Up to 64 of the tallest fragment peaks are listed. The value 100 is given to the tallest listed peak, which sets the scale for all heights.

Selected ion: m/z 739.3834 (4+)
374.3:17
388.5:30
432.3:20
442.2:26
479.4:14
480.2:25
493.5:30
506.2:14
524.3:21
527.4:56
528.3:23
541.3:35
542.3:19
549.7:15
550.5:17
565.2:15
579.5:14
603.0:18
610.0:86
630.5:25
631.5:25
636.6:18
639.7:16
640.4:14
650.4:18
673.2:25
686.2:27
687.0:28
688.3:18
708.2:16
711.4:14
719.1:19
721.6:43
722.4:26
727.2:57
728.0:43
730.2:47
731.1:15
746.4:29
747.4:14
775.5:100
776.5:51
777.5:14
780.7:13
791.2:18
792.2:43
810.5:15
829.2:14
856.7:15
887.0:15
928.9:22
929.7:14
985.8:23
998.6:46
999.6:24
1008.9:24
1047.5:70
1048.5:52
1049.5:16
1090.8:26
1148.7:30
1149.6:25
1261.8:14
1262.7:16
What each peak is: y5 at 650.4, y8 +PYH at 1047.5, y9 +T at 1148.7, y10 +I at 1261.8, y10²⁺ at 631.5, y13²⁺ +AHI at 792.2, y19³⁺ at 727.2, b4 at 442.2, b5 +V at 541.3, b7 +PH at 775.5, b7²⁺ at 388.5, b9²⁺ +PL at 493.5, b15³⁺ at 527.4, b5-NH3 or y8²⁺ at 524.3, b7+i at 776.5, y8+i at 1048.5, y9+i at 1149.6
Match: RGVEVPHPLISAN[Deamidated]AHIITPYHQTMDR selected as M+1
Match probability: 80%
Not ruled out: RGVEVPHPLISAN[Deamidated]AHIITPYHQ[Deamidated]TMDR (confidence 5%)
Protein match: Adenylosuccinate synthetase (purA, U1FC49) | Position in protein: 89-114 | Protein's organism: Cutibacterium granulosum

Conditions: Biological source: Cutibacterium granulosum DSM 20700. enzyme=trypsin. Spectra from Orbitrap Fusion Lumos, fragmentation method CID. Fragment masses are of low resolution, good to about 0.5 m/z.